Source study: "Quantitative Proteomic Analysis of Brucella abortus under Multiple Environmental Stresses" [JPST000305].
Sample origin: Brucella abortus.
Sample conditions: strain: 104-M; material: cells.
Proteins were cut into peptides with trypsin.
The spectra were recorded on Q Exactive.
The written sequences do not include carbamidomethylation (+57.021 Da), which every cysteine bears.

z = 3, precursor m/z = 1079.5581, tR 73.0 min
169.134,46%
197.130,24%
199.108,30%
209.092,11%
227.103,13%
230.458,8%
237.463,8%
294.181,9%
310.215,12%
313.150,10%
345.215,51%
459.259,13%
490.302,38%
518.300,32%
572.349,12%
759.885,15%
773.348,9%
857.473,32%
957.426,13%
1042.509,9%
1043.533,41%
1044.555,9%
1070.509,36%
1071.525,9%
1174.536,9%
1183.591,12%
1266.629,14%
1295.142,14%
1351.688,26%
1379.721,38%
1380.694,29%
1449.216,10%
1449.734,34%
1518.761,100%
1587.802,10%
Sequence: EPIPVLPTVHYNMGGIPTNYWGEVLNPTK 0.90
PTMs: none; Molecular formula: C150H226N36O42S; Calculated monoisotopic mass: 3235.6376 Da; Explained intensity: 57%; Backbone bonds with an ion: 7 of 28; Source protein: Succinate dehydrogenase flavoprotein subunit (sdhA, Q57AZ4); Taxon: Brucella abortus; Measured neutral mass: 3235.652 Da; Residues the ladder does not order: E1-P2, P4-I16, P17-W21, G22-V24, P27-K29
What each peak is:
ion	m/z
int(PV-CO)	169.134
int(PV)	197.130
a2	199.108
b2-H2O	209.092
b2	227.103
int(IPV)	310.215
int(PTN)	313.150
y3	345.215
y4	459.259
b5-H2O	518.300
y5	572.349
y13 2+	759.885
y8	857.473
b25-H2O 2+	1380.694
y26 2+	1449.216
y13	1518.761
b15-H2O	1587.802